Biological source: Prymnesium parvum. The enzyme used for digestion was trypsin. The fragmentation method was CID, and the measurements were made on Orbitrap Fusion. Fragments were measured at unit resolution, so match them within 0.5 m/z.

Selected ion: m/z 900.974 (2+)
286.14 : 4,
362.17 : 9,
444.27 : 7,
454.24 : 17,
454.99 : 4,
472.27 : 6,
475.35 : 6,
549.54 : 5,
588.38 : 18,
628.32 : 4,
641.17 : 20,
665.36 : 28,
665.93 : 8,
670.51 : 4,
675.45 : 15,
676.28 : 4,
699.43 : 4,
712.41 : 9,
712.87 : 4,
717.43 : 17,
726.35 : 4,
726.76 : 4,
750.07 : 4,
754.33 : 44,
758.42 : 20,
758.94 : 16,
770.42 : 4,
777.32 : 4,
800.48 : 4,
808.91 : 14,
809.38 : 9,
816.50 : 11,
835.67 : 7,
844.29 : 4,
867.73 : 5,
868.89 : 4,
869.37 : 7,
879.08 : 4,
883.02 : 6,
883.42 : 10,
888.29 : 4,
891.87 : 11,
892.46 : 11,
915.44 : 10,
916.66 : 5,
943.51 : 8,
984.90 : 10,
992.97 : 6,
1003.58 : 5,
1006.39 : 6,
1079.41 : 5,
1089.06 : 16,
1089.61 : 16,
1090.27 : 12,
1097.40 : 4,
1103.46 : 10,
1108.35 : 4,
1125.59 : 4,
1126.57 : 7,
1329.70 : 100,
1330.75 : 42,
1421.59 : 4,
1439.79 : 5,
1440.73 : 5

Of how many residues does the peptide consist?
It has 17 residues.

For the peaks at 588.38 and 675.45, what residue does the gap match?
The residue mass of serine (S) is 87.03, which matches the gap of 87.07.

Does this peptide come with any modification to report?
No, none to report.

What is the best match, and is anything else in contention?
AITWPDNSGAISLISQK
Confidence: secure
Other candidates: none

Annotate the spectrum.
  1329.70 y13
  1330.75 y13 isotope
  665.36 y13^2+
  758.42 y14^2+
  588.38 y5
  454.24 b4-18
  675.45 y6
  808.91 y15^2+
  891.87 p-18^2+
  362.17 y3
  1126.57 b11
  444.27 a4
  472.27 b4
  475.35 y4
  1003.58 y10
  1439.79 b14
  1440.73 b14 isotope
  676.28 y6 isotope
  286.14 b3